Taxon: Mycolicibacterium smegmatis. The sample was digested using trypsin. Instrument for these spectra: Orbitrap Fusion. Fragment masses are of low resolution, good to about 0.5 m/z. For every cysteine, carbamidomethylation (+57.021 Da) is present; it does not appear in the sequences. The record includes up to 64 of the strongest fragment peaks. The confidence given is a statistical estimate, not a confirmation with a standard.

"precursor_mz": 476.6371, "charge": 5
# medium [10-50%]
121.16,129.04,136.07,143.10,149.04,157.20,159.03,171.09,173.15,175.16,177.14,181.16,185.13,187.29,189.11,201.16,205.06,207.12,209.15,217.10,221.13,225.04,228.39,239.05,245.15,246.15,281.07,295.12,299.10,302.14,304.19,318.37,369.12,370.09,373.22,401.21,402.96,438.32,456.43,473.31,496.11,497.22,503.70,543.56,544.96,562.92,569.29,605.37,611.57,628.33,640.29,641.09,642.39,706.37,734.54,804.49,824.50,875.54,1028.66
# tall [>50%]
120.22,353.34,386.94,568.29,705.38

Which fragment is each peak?
y1 +R: 175.16
y2 +A: 246.15
y5 +ANH: 568.29
y6 +H: 705.38
y6^2: 353.34
y7 +V: 804.49
y8 +A: 875.54
y8^2: 438.32
y12^2: 640.29
y16^3: 543.56
b2 +FG: 205.06
b3 +V: 304.19
b4 +P: 401.21
a2: 177.14
a4: 373.22
imm F: 120.22
imm Y: 136.07
y5 M+1: 569.29
y6 M+1: 706.37

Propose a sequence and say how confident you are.
- FGVPM[+15.9949]GFGGPHAGYLAVHANHAR (99%)

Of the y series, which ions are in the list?
y1, y2, y5, y6, y7, y8, y12 and y16.

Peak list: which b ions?
b2, b3 and b4.